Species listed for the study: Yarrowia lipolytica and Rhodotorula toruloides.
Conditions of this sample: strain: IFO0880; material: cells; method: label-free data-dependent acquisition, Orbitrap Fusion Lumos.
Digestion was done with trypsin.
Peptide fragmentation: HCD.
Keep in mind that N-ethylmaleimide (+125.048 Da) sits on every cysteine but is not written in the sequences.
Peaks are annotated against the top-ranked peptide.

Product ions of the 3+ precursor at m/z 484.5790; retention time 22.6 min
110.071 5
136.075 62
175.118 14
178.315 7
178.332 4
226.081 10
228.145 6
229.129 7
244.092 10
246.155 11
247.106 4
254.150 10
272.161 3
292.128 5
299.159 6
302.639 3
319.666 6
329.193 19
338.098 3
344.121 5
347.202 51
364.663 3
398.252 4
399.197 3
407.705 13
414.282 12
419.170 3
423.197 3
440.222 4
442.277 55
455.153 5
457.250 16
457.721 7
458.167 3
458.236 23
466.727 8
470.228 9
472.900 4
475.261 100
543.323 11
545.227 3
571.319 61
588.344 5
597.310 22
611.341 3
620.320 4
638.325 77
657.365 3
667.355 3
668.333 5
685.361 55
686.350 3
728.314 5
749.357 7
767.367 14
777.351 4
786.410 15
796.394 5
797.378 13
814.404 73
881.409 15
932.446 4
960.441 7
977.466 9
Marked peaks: {"y1 +R": 175.118, "y2 +A": 246.155, "y3 +T": 347.202, "y4 +Q": 475.261, "y5 +Y": 638.325, "y5(2+)": 319.666, "y6 +E": 767.367, "y7 +N": 881.409, "b2 +RA": 228.145, "b3 +T": 329.193, "b4 +I": 442.277, "b5 +E": 571.319, "b6 +N": 685.361, "b7 +E": 814.404, "b7(2+)": 407.705, "b8 +Y": 977.466, "y2-NH3": 229.129, "y4-H2O": 457.250, "y4-NH3": 458.236, "y6-H2O": 749.357, "b6-H2O": 667.355, "b6-NH3": 668.333, "b7-H2O": 796.394, "b7-NH3": 797.378, "b8-NH3": 960.441, "a4": 414.282, "a5": 543.323, "a6": 657.365, "a7": 786.410, "internal-EN-H2O": 226.081, "internal-EN": 244.092, "internal-YQ": 292.128, "imm(Y)": 136.075}
Peptide call: RATIENEYQTAR
Estimated probability: 0.99
Mods: none | Monoisotopic mass: 1450.7165 Da | Explained intensity: 83% | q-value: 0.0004